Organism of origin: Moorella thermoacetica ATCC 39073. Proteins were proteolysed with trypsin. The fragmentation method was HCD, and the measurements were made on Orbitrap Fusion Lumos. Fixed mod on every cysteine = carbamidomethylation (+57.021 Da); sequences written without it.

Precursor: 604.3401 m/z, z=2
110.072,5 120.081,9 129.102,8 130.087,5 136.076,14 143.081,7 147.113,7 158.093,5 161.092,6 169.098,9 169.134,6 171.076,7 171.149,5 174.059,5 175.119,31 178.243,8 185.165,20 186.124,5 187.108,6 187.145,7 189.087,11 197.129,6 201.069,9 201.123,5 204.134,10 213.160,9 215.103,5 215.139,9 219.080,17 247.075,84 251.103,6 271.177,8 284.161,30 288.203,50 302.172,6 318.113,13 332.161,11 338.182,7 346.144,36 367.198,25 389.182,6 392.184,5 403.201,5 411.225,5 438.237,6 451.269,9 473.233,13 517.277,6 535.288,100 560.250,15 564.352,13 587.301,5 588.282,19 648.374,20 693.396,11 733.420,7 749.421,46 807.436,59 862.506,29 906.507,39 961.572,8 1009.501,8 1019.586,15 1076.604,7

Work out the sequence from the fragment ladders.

The precursor's neutral mass is 1206.666 Da, given m/z 604.3401 and charge 2+.

Start at 19.018 (water plus a proton) and follow the y series from the C-terminus:
y1 175.119: +156.101 = R
y2 338.182: +163.063 = Y
y3 451.269: +113.087 = L/I
y4 564.352: +113.083 = L/I
y5 693.396: +129.044 = E
y6 807.436: +114.040 = N
y7 906.507: +99.071 = V
y8 1019.586: +113.079 = L/I
Between the last y ion and the whole peptide (MH+): 188.09 = a mass that would fit S + T

Here is the b series, read from the N-terminus and starting from a proton (1.007):
b2 189.087: +188.080 = a mass that would fit G + M, or S + T
b3 302.172: +113.085 = L/I

Result: <188.080>LVNELLYR, incomplete where a mass is shown. Any L could be I.

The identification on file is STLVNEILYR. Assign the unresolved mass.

188.080 = ST (calculated 188.080)
The whole peptide comes to 1206.661 Da, against 1206.666 measured.

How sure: 0.99
Fragment assignments:
Y immonium: 136.076
y1-NH3: 158.093
a2: 161.092
b2-H2O: 171.076
y1: 175.119
b2: 189.087
b3-H2O: 284.161
b3: 302.172
y2: 338.182
y3: 451.269
y4: 564.352
y5: 693.396
y6: 807.436
y7: 906.507
y8: 1019.586
Probably co-isolated: MDVLTLPAYGK (2+, m/z 604.33): y1 147.113, y2 204.134, b2 247.075, b3 346.144, y3 367.198, y4 438.237, y5 535.288, y6 648.374, y7 749.421, y8 862.506, y9 961.572, y10 1076.604